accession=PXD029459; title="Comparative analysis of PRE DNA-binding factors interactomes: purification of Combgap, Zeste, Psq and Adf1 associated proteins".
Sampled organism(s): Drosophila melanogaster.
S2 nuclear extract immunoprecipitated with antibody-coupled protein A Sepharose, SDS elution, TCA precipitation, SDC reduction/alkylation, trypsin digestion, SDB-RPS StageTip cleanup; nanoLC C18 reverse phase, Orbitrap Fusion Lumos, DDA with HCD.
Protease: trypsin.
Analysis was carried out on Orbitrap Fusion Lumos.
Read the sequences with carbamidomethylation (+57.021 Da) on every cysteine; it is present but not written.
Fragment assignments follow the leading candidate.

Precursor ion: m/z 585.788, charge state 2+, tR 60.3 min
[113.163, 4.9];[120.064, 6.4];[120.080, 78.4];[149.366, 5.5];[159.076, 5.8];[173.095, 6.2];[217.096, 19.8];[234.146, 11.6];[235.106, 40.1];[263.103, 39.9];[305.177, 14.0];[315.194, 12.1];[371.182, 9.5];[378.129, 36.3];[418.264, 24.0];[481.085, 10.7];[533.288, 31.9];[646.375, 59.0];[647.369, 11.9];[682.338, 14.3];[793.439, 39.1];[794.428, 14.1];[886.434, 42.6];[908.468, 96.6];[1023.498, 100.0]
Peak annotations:
  234.146 y2 +SK
  305.177 y3 +A
  418.264 y4 +L
  533.288 y5 +D
  646.375 y6 +L
  793.439 y7 +F
  908.468 y8 +D
  1023.498 y9 +D
  263.103 b2 +FD
  378.129 b3 +D
  235.106 a2
  159.076 int. AS
  120.080 Imm-F
Putative peptide: FDDFLDLASK, probability 99%
Modified residues: none; Elemental formula: C54H79N11O18; Theoretical neutral mass: 1169.5605 Da; Explained intensity: 78%; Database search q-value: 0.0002; Protein match: Medium-chain acyl-CoA ligase ACSF2, mitochondrial (Acsf2, Q9VMR6); Position in protein: 205-214; Measured neutral mass: 1169.561 Da; Residues whose order the peaks leave open: S9-K10